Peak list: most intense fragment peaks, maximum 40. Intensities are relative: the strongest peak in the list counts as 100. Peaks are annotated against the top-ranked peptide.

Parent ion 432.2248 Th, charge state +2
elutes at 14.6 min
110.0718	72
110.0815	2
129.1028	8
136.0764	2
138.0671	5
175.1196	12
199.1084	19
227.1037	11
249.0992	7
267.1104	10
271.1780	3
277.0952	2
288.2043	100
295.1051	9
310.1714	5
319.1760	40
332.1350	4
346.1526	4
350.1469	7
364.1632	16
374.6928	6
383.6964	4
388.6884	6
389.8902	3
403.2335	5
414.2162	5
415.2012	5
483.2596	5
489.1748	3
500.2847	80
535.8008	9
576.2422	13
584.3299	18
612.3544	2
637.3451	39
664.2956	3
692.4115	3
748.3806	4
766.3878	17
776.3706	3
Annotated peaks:
y1 175.1196
y2 288.2043
y3 403.2335
y4 500.2847
y5 637.3451
y5^2 319.1760
y6 766.3878
y6^2 383.6964
b2 227.1037
b3 364.1632
b5 576.2422
y2-NH3 271.1780
y4-NH3 483.2596
y5-H2O^2 310.1714
y6-H2O 748.3806
y6-H2O^2 374.6928
b3-H2O 346.1526
a2 199.1084
internal-EH-H2O 249.0992
internal-EH 267.1104
internal-HPD 350.1469
imm(H) 110.0718
Top candidate: PEHPDLR 99%
Formula: C37H58N12O12
Mass error: +6.2 ppm
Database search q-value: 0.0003
Protein: Pyruvate:ferredoxin oxidoreductase (nifJ, A0A4P6HK05)
Protein positions: 210-216
Measured neutral mass: 862.435 Da
Termini: one end was not made by the enzyme
Order not shown by the fragments: none

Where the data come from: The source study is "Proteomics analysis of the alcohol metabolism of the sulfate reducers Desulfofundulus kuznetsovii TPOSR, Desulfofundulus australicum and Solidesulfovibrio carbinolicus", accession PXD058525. Experimental condition: material: cells; genotype: wild type; treatment: electron donor: methanol; dose: 20 mM; medium: sulfate basal medium with cobalt and vitamin B12; time: mid-exponential phase. Cleavage enzyme: trypsin. Spectra were recorded on Orbitrap Exploris 480 using HCD fragmentation.